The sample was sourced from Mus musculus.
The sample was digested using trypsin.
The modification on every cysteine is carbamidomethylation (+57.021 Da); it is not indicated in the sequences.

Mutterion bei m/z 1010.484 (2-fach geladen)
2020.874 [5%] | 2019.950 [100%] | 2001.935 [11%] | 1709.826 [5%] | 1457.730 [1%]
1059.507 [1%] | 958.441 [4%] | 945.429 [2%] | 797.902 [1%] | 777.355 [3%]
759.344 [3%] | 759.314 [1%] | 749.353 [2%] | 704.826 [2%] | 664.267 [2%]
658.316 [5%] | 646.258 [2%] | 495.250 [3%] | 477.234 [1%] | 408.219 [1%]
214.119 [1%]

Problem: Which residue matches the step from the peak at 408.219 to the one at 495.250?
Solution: For a gap of 87.031, the match is serine (S), with residue mass 87.032.

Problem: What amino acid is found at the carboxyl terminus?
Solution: The residue is lysine (K).

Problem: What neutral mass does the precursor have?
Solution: That works out to 2018.953 Da: (m/z − 1.00728) × 2.

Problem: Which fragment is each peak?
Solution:
ion	m/z
y3	408.219
y4-H2O	477.234
y4	495.250
b5-H2O	646.258
y5	658.316
b5	664.267
a6	749.353
b6-H2O	759.344
b6	777.355
y13++	797.902
b8-H2O	945.429
y7	958.441
y12	1457.730
y14	1709.826
precursor	2019.950

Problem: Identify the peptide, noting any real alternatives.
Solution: FYDHTLSVVNWYSNFK (99%)

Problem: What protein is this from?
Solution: Cilia- and flagella-associated protein 251 (Cfap251, E9Q743), residues 675 to 690.

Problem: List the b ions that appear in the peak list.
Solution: b5 and b6.

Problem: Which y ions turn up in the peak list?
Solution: y3, y4, y5, y7, y12, y13 and y14.